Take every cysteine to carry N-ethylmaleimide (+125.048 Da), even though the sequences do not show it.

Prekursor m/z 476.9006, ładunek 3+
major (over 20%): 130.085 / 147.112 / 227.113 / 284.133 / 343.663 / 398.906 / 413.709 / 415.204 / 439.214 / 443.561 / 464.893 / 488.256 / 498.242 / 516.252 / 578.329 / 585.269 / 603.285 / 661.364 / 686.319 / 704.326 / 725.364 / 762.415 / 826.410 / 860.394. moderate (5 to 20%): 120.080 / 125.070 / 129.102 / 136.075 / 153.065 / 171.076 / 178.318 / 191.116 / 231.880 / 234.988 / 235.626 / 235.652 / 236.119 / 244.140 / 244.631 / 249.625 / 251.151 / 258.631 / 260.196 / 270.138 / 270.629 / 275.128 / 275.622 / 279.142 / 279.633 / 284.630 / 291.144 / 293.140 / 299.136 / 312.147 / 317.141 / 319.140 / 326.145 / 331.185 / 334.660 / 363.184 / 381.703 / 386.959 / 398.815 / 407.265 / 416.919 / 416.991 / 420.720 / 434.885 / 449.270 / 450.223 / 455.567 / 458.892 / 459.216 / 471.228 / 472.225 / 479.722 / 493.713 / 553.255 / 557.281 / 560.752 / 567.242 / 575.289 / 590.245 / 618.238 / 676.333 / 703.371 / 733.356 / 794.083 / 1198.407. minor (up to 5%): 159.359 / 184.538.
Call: SRGNTSTM(ox)GNFIK (confidence 99%)
PTMs: oxidation on M8; Elemental formula: C58H97N19O21S; Theoretical neutral mass: 1427.6827 Da; Mass error: -1.9 ppm; Share of listed intensity explained: 57%; Cleavages seen: 9 of 12; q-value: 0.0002; Organism: Rhodotorula toruloides; Specificity: one end was not made by the enzyme; Order not shown by the fragments: S1-R2, G3-N4, G9-N10
What each peak is: {"immonium F": 120.080, "y1-H2O": 129.102, "y1-NH3": 130.085, "y1": 147.112, "b2-NH3": 227.113, "b2": 244.140, "b5-H2O++": 249.625, "b5++": 258.631, "y2": 260.196, "b3-NH3": 284.133, "b6-H2O++": 293.140, "GNF internal": 319.140, "y6-CH4SO++": 331.185, "b7-H2O++": 343.663, "y6++": 363.184, "y3": 407.265, "y7++": 413.709, "b4": 415.204, "prec-CH4SO+++": 455.567, "prec-NH3+++": 471.228, "a5": 488.256, "b5-H2O": 498.242, "b5": 516.252, "a6": 575.289, "y5": 578.329, "b6-H2O": 585.269, "b6": 603.285, "y6-CH4SO": 661.364, "a7": 676.333, "b7-H2O": 686.319, "b7": 704.326, "y6": 725.364, "y7-CH4SO": 762.415, "y7": 826.410}

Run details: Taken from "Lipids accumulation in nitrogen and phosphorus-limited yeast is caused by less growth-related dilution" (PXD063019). Organisms in this study: Yarrowia lipolytica and Rhodotorula toruloides. Conditions of this sample: strain: IFO0880; material: cells; method: label-free data-dependent acquisition, Orbitrap Fusion Lumos. For digestion, trypsin was used. Fragmentation by HCD.